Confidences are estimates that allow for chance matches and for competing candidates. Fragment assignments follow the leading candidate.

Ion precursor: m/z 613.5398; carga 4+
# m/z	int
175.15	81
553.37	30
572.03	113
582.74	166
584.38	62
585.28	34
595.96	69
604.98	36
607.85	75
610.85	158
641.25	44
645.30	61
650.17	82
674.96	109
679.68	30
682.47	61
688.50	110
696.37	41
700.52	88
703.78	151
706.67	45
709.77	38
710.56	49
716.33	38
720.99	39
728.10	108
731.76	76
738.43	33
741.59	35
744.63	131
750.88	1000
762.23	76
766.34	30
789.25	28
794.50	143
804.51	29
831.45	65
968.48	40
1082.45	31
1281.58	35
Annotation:
- 175.15: y1
- 553.37: y4
- 700.52: y5
- 831.45: y6
- 968.48: y7
- 584.38: y9++
- 789.25: y13++
- 688.50: y17+++
- 794.50: y20+++
- 744.63: y19-H2O+++
Candidate peptides:
  AMGEEVTRGHTDAQHMFLHQR | high, 99%
Elemental formula: C102H159N35O32S2 | Error: -1.3 ppm | Explained intensity: 21% | Cleavages seen: 9 of 20 | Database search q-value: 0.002 | Source protein: Spectrin beta chain (SPTBN2, A0ABM5F3V8) | Location: 1139-1159 | Organism: Pogona vitticeps

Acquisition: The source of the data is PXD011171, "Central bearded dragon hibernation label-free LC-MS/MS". Sample: Pogona vitticeps. Digestion enzyme: trypsin. The instrument used was Orbitrap Fusion Lumos. MS2 resolution: low (0.5 m/z tolerance).